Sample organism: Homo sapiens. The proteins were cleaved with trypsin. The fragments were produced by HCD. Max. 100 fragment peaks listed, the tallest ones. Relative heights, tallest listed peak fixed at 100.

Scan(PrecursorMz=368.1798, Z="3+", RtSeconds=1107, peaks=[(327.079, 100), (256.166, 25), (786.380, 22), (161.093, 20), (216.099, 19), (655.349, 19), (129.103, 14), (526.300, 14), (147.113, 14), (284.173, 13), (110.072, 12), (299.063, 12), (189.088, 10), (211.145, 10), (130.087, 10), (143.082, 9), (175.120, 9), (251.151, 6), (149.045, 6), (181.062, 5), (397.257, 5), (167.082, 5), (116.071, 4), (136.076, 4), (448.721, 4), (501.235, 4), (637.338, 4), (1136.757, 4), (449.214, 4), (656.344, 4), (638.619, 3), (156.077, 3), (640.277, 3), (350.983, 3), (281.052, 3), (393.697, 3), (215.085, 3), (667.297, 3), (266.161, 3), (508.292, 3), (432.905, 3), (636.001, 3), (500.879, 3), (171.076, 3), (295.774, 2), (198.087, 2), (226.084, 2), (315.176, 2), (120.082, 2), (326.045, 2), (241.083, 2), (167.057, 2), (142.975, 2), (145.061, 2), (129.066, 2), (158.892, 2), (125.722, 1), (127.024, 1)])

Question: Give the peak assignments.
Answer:
  147.113 y(1)
  284.173 y(2)
  397.257 y(3)
  526.300 y(4)
  655.349 y(5)
  786.380 y(6)
  393.697 y(6)(2+)
  189.088 b(2)
  129.103 y(1)-18
  130.087 y(1)-17
  266.161 y(2)-18
  508.292 y(4)-18
  637.338 y(5)-18
  448.721 y(7)-18(2+)
  449.214 y(7)-17(2+)
  171.076 b(2)-18
  161.093 a(2)
  110.072 H immonium

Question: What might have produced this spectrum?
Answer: TSQMQ[Deamidated]ELHK
ID confidence: secure, 99%

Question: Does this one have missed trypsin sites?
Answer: Missed cleavages: none.

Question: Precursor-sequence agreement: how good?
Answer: The calculated m/z equals 368.1781; accordingly, the error equals +4.6 ppm.